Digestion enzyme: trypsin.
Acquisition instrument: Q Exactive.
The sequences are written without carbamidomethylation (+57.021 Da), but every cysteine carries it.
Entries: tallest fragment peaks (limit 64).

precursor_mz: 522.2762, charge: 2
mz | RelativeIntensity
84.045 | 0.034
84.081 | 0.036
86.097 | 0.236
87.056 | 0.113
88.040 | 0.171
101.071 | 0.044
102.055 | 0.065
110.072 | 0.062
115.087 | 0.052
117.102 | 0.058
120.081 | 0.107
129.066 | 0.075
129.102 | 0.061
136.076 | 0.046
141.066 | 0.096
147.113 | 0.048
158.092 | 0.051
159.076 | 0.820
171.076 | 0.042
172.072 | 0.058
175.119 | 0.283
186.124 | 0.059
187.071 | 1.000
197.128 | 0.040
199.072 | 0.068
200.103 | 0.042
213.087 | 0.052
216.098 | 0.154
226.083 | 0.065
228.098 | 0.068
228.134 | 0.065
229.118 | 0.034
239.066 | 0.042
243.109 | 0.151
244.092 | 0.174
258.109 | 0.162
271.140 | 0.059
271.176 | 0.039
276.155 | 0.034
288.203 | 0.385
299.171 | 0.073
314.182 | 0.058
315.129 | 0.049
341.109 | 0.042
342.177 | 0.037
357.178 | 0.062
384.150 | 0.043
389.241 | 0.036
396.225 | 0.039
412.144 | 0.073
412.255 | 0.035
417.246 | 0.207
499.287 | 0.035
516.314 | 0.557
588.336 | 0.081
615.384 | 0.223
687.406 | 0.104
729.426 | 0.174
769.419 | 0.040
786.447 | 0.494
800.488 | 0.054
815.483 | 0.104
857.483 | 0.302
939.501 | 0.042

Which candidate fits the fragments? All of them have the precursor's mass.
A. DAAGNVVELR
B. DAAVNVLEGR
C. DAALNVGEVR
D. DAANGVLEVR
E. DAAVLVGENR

A
b and y ions matched in the spectrum: 11 for A, 6 for B, 5 for C, 7 for D and 6 for E.

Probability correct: 0.99
Fragment ions: 84.045 (immonium E-H2O); 86.097 (immonium L/I); 87.056 (immonium N); 88.040 (a1+); 101.071 (internal-AG-CO); 102.055 (immonium E); 129.066 (internal-AG); 158.092 (y1-NH3+); 159.076 (a2+); 172.072 (internal-GN); 175.119 (y1+); 187.071 (b2+); 200.103 (internal-AAG); 229.118 (internal-VE); 243.109 (internal-AGN); 258.109 (b3+); 271.140 (internal-GNV); 271.176 (y2-NH3+); 288.203 (y2+); 315.129 (b4+); 342.177 (internal-AGNV); 412.144 (b5-NH3+); 417.246 (y3+); 499.287 (y4-NH3+); 516.314 (y4+); 615.384 (y5+); 729.426 (y6+); 769.419 (y7-NH3+); 786.447 (y7+); 857.483 (y8+)
Further peaks fit a co-eluting peptide: NEIVAQIEK, 2+, precursor 522.29. Ions: 147.113 (y1+); 244.092 (b2+); 276.155 (y2+); 357.178 (b3+); 389.241 (y3+); 588.336 (y5+); 687.406 (y6+); 800.488 (y7+)